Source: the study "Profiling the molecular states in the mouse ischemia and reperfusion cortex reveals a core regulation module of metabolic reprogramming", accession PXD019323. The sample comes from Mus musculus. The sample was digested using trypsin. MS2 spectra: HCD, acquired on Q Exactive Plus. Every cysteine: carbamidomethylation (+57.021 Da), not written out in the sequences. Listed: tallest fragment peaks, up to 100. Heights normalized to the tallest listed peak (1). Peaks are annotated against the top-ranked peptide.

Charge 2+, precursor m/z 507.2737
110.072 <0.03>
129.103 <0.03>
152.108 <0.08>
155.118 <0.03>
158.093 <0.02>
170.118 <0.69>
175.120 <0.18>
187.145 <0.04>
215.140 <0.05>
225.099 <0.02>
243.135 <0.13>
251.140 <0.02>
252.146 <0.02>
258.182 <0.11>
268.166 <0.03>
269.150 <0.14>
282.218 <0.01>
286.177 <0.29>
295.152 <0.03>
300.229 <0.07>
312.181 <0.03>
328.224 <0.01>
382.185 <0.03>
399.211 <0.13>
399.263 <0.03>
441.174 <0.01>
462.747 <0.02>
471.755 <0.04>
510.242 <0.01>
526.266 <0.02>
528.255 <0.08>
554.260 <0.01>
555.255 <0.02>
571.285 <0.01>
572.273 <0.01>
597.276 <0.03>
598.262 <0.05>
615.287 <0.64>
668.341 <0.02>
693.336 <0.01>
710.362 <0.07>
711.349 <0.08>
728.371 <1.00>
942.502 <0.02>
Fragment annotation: 110.072: immonium H; 158.093: y1-17; 175.120: y1; 225.099: SH internal; 258.182: a2; 268.166: b2-18; 269.150: b2-17; 286.177: b2; 295.152: y2-17; 300.229: K[hydroxyisobutyryl]L-28 internal; 312.181: y2; 328.224: K[hydroxyisobutyryl]L internal; 382.185: y3-17; 399.211: y3; 399.263: b3; 441.174: SESH internal; 462.747: y7-18^2; 471.755: y7^2; 510.242: y4-18; 528.255: y4; 597.276: y5-18; 598.262: y5-17; 615.287: y5; 710.362: y6-18; 711.349: y6-17; 728.371: y6; 942.502: y7
Matches: {"AK[hydroxyisobutyryl]LSESHR": "90%"}
Modifications: hydroxyisobutyrylation on K2
Monoisotopic mass: 1012.5302 Da
Error: +2.7 ppm
Share of listed intensity explained: 73%
Backbone bonds with an ion: 7 of 7
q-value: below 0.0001
Species: Mus musculus